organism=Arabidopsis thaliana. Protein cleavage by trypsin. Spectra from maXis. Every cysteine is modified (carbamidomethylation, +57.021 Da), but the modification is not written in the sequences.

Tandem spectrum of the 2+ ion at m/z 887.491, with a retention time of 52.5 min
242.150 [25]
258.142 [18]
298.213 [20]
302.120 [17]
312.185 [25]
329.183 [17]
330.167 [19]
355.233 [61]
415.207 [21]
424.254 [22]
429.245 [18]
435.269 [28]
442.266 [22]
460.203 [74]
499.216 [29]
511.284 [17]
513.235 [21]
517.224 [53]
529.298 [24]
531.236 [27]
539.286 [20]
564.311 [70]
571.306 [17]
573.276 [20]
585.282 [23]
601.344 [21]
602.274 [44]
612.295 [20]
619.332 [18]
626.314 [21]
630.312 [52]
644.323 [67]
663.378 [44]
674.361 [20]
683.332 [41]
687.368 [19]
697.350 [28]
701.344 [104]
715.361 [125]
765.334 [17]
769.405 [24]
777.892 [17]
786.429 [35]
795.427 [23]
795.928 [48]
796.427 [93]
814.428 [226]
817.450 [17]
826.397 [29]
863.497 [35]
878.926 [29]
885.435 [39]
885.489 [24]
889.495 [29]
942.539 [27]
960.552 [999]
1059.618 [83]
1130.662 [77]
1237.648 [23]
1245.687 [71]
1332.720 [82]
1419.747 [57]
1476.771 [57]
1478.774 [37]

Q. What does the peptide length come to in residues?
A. Its length is 17 residues.

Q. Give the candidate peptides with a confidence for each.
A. AIIGSSDAVPSLVEFIR
Posterior probability: 0.99
Runners-up: none in contention

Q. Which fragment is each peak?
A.
mz,ion
258.142,int. IGS
298.213,b(3)
355.233,b(4)
424.254,b(5)-H2O
435.269,y(3)
442.266,b(5)
511.284,b(6)-H2O
529.298,b(6)
564.311,y(4)
626.314,b(7)-H2O
644.323,b(7)
663.378,y(5)
687.368,a(8)
697.350,b(8)-H2O
715.361,b(8)
786.429,y(15)-H2O^2
795.427,y(15)^2
796.427,b(9)-H2O
814.428,b(9)
863.497,y(7)
942.539,y(8)-H2O
960.552,y(8)
1059.618,y(9)
1130.662,y(10)
1245.687,y(11)
1332.720,y(12)
1419.747,y(13)
1476.771,y(14)

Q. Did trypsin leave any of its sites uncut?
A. Zero.

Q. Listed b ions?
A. b3, b4, b5, b6, b7, b8 and b9.

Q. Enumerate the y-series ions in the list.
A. y3, y4, y5, y7, y8, y9, y10, y11, y12, y13, y14 and y15.

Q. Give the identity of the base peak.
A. Assignment for m/z 960.552: y(8), i.e. the last 8 residues (PSLVEFIR), charge 1+.